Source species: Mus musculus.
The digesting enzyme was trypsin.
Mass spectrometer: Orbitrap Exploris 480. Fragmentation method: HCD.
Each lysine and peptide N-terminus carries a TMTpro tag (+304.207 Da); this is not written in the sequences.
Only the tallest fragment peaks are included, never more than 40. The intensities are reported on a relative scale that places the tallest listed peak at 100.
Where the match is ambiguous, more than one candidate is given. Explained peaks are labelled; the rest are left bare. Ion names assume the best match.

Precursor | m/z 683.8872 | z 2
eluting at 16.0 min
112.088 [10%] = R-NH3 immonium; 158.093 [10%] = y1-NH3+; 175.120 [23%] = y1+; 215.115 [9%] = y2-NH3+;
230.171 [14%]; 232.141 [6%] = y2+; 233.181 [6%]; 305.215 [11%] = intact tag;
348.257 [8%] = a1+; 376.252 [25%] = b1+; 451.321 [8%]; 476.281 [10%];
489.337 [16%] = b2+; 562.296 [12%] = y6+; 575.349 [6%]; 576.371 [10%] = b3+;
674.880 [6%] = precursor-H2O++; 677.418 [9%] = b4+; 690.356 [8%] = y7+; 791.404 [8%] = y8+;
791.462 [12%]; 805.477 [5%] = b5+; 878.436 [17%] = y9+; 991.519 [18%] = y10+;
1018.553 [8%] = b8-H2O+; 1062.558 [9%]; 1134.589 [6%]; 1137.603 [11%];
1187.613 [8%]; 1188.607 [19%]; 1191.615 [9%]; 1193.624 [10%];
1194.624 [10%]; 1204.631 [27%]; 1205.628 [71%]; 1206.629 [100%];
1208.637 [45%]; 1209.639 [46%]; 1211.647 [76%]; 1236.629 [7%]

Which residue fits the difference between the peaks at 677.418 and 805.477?
The residue matching the gap of 128.059 is glutamine (Q), residue mass 128.059.

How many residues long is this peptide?
It has 11 residues.

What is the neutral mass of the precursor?
Subtract 1.00728 from the m/z and multiply the result by 2: 1365.760 Da.

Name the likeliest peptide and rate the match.
ALSTQGSSVGR, 99%

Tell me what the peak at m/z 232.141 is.
The signal at m/z 232.141 is annotated y2+: the last 2 residues (GR), charge 1+.

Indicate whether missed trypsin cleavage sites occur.
There are none.

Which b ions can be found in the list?
b1, b2, b3, b4 and b5.